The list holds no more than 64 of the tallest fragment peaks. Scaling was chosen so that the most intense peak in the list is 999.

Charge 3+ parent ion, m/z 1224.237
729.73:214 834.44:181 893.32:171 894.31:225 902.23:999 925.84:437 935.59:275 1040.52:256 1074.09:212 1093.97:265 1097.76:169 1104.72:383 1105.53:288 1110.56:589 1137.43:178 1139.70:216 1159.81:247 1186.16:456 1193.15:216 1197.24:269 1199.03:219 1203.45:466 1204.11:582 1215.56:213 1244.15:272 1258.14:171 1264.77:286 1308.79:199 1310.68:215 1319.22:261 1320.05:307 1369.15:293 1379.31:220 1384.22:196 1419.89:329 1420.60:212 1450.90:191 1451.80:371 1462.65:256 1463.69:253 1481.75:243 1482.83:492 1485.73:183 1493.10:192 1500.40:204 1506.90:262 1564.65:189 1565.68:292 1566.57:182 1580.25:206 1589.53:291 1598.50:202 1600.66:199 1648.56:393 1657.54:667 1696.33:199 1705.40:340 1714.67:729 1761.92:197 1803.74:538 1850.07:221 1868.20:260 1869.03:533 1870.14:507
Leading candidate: VFDMSQPVFHN(+0.98)C(+57.02)PGWPTYELTEVTYEAINPK
How sure: very likely, 85%
Molecular formula: C168H240N38O51S2; Theoretical neutral mass: 3669.6796 Da; Bond coverage: 11 of 30; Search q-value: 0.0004; From protein: Cyclase family protein (B2M23_14780, A0AAC9QVV9); Species: Eubacterium limosum; Precursor neutral mass: 3669.689 Da
What each peak is: 834.44 y7, 902.23 b15²⁺, 935.59 y8, 1074.09 b18-H2O²⁺, 1104.72 y19²⁺, 1204.11 b20²⁺, 1264.77 y11, 1319.22 b22²⁺, 1384.22 y23²⁺, 1506.90 y13, 1565.68 b26²⁺, 1600.66 b27²⁺ or b14-NH3, 1648.56 b28-H2O²⁺, 1657.54 b28²⁺, 1705.40 b29-H2O²⁺, 1714.67 b29²⁺, 1803.74 b15, 1868.20 y16

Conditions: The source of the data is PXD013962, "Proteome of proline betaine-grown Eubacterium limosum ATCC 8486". Origin (species): Eubacterium limosum. Anaerobic cultures harvested at OD600 0.45; cryogrinding, RIPA and urea/thiourea lysis, TCA precipitation, trypsin digestion; 2D LC (high-pH C18, 8 fractions, then low-pH C18) on Orbitrap Fusion with CID/ETD ion-trap MS2. Conditions of this sample: strain: ATCC 8486; material: cells; medium: defined medium with 50 mM proline betaine; treatment: growth substrate proline betaine. Peptides were generated by digestion with trypsin. Spectra from Orbitrap Fusion. Fragment masses are of low resolution, good to about 0.5 m/z.